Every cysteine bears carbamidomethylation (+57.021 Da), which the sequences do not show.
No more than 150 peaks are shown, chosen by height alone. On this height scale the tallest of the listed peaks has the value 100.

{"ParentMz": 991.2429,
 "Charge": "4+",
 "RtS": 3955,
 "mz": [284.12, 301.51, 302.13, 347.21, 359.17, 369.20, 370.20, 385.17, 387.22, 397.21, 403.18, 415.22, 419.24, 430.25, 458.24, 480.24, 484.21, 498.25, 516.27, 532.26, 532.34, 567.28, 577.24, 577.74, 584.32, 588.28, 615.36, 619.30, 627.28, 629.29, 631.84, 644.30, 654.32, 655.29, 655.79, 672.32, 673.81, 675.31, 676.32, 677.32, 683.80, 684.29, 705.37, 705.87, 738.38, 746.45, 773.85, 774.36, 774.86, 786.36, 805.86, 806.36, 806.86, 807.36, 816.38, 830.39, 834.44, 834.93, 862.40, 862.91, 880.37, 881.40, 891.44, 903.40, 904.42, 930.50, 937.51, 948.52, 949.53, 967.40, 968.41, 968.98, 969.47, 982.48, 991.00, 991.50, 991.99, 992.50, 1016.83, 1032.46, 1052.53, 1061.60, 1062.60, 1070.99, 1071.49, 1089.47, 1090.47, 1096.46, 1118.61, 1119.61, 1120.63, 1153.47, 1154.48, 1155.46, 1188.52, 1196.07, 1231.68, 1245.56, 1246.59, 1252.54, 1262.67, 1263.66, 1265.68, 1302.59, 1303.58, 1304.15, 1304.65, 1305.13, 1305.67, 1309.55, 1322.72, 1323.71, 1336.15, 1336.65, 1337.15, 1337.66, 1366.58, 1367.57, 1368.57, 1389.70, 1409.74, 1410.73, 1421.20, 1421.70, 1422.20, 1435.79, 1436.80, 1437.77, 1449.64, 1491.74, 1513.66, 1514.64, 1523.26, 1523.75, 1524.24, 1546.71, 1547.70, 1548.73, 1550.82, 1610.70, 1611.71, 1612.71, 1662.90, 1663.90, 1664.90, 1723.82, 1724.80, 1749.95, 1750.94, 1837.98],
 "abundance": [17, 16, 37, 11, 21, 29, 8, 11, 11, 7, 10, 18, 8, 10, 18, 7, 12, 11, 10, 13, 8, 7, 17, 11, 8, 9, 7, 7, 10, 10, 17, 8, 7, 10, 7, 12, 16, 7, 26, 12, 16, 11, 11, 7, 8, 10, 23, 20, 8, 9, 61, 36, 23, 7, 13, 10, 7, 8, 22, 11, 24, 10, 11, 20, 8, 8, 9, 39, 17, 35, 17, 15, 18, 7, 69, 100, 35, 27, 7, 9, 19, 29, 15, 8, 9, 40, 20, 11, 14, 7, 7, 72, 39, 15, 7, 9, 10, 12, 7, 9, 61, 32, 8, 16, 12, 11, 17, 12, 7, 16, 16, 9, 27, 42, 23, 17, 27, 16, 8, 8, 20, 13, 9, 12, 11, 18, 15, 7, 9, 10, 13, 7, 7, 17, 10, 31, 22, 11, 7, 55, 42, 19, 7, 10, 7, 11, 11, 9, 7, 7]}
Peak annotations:
| m/z | ion |
|---|---|
| 369.20 | y3 |
| 532.26 | y4 |
| 619.30 | y5 |
| 676.32 | y6 |
| 880.37 | y8 |
| 967.40 | y9 |
| 484.21 | y9²⁺ |
| 1096.46 | y10 |
| 1153.47 | y11 |
| 577.24 | y11²⁺ |
| 1252.54 | y12 |
| 1309.55 | y13 |
| 655.29 | y13²⁺ |
| 1366.58 | y14 |
| 683.80 | y14²⁺ |
| 1513.66 | y15 |
| 1610.70 | y16 |
| 805.86 | y16²⁺ |
| 1723.82 | y17 |
| 862.40 | y17²⁺ |
| 1336.15 | y26²⁺ |
| 1421.20 | y28²⁺ |
| 1523.26 | y30²⁺ |
| 415.22 | b4 |
| 516.27 | b5 |
| 816.38 | y8-CH4SO |
| 903.40 | y9-CH4SO |
| 1089.47 | y11-CH4SO |
| 1245.56 | y13-CH4SO |
| 1302.59 | y14-CH4SO |
| 1449.64 | y15-CH4SO |
| 1546.71 | y16-CH4SO |
| 830.39 | y17-CH4SO²⁺ |
| 1304.15 | y26-CH4SO²⁺ |
| 397.21 | b4-H2O |
| 498.25 | b5-H2O |
| 672.32 | b7-H2O |
| 786.36 | b9-H2O |
| 387.22 | a4 |
| 284.12 | internal-TAE-H2O |
| 302.13 | internal-TAE |
| 359.17 | internal-PFGG |
| 403.18 | internal-TAET |
| 419.24 | internal-PLAH |
| 458.24 | internal-PFGGV |
| 370.20 | y3 iso1 |
| 577.74 | y11²⁺ iso1 |
| 655.79 | y13²⁺ iso1 |
| 677.32 | y6 iso1 |
| 684.29 | y14²⁺ iso1 |
| 806.36 | y16²⁺ iso1 |
| 806.86 | y16²⁺ iso2 |
| 807.36 | y16²⁺ iso3 |
| 968.41 | y9 iso1 |
| 1090.47 | y11-CH4SO iso1 |
| 1154.48 | y11 iso1 |
| 1304.65 | y26-CH4SO²⁺ iso1 |
| 1336.65 | y26²⁺ iso1 |
| 1337.15 | y26²⁺ iso2 |
| 1337.66 | y26²⁺ iso3 |
| 1421.70 | y28²⁺ iso1 |
| 1422.20 | y28²⁺ iso2 |
| 1523.75 | y30²⁺ iso1 |
| 1547.70 | y16-CH4SO iso1 |
| 1611.71 | y16 iso1 |
| 1612.71 | y16 iso2 |
Hits:
1) LTAETSSGGLGFGLPLAHLTISDLPFGGVGESGM(+15.99)GSYHGR: 0.90
Modified residues: oxidation on M34
Elemental formula: C174H269N47O57S
Monoisotopic mass: 3960.9316 Da
Precursor error: +2.7 ppm
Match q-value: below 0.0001
Measured neutral mass: 3960.942 Da

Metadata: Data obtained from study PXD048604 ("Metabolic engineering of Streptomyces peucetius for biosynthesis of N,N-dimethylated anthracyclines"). Organism: Streptomyces peucetius subsp. caesius. Protein digestion was performed with trypsin. How were the spectra acquired? On Q Exactive HF, using HCD.